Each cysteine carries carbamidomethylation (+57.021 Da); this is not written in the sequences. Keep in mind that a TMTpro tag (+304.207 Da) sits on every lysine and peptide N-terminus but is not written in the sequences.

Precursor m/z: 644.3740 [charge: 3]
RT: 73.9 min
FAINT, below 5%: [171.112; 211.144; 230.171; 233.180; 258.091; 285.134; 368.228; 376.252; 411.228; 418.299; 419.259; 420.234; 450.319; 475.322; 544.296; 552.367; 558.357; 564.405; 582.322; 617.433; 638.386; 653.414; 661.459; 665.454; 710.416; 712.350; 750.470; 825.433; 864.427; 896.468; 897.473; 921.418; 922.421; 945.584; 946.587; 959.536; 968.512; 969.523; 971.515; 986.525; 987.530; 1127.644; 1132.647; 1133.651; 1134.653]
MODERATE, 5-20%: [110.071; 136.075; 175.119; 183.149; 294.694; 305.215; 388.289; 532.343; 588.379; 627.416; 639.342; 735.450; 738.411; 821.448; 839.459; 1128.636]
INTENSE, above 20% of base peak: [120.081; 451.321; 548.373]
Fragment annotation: y1 451.321, y2 588.379, y2++ 294.694, y3 735.450, y3++ 368.228, y5 945.584, b1 419.259, b2 582.322, b3 639.342, b4 738.411, b5 839.459, b6 986.525, b5-H2O 821.448, b6-H2O 968.512, a4 710.416, PI-CO internal 183.149, PI internal 211.144, FH internal 285.134, immonium H 110.071, immonium F 120.081, immonium Y 136.075, intact tag 305.215, y5 M+1 946.587
Peptide call: NYGVTFPIFHK 99%
Modifications: only the fixed ones
Chemical formula: C81[13C]14H141N17[15N]4O21
Precursor error: +2.1 ppm
Explained intensity: 58%
Bonds covered: 9 of 10
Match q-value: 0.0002
Residues the ladder does not order: P7-I8

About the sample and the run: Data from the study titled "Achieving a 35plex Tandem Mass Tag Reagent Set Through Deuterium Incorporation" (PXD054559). Organism(s): Homo sapiens. Digestion was done with trypsin. The spectra were recorded with HCD fragmentation.